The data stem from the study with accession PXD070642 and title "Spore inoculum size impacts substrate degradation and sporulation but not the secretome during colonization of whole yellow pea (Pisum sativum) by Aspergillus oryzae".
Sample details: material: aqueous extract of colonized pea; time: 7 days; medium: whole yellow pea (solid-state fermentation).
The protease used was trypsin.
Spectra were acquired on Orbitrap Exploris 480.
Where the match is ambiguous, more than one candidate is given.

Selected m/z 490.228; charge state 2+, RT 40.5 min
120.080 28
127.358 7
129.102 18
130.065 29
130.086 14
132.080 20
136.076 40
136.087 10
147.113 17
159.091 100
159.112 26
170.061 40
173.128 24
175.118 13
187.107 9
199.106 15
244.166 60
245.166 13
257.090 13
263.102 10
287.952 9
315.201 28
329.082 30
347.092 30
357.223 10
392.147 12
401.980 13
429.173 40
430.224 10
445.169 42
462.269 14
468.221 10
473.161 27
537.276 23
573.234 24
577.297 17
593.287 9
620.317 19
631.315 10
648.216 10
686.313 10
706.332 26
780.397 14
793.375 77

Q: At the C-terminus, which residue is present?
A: K (lysine).

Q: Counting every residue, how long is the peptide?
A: It contains 8 residues.

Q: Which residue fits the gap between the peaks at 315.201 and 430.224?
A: gap=115.023; residue=aspartate (D); residue mass=115.027

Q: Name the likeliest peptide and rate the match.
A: {"WSEFDAPK": "99%"}

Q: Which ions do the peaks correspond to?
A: 120.080 = F immonium, 129.102 = y1-H2O, 130.086 = y1-NH3, 147.113 = y1, 159.091 = W immonium, 244.166 = y2, 315.201 = y3, 392.147 = int EFD, 430.224 = y4, 577.297 = y5, 706.332 = y6, 793.375 = y7

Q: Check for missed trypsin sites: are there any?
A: There are none.

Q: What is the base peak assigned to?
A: m/z 159.091 is W immonium: the immonium ion of tryptophan.